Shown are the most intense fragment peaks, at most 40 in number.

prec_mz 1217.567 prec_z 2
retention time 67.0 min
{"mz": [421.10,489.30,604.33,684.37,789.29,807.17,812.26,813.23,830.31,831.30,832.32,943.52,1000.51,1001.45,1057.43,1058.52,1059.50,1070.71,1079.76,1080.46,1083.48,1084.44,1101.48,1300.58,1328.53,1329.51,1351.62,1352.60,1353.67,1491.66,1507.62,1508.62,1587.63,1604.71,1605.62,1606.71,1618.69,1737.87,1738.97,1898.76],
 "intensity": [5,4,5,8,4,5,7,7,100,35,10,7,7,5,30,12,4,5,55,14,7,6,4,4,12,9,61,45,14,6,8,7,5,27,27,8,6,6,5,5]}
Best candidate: YLPYC[Carbamidomethyl]TT[Formyl]GVFFGGIPEDENVK
P(correct): 0.55
Next best: YLPYC[Carbamidomethyl]T[Formyl]TGVFFGGIPEDENVK [0.30]
Organism: Trypanosoma cruzi
Annotation for the leading candidate:
489.30	y4
604.33	y5
830.31	y7
943.52	y8
1000.51	y9
1057.43	y10
1351.62	y12
1507.62	y14
1737.87	y16
1079.76	y19²⁺
1083.48	b9
1491.66	b13
1604.71	b14
812.26	y7-H2O
1618.69	y15-H2O
1070.71	y19-H2O²⁺
831.30	y7+i
1001.45	y9+i
1058.52	y10+i
1352.60	y12+i
1508.62	y14+i
1605.62	b14+i
1738.97	y16+i

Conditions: The sample originates from Trypanosoma cruzi Dm28c. Conditions of this sample: strain: Dm28c; treatment: pull-down bait TcSub2. Protease used: trypsin. Instrument | LTQ Orbitrap XL ETD. Fragment m/z values are accurate only to about 0.5.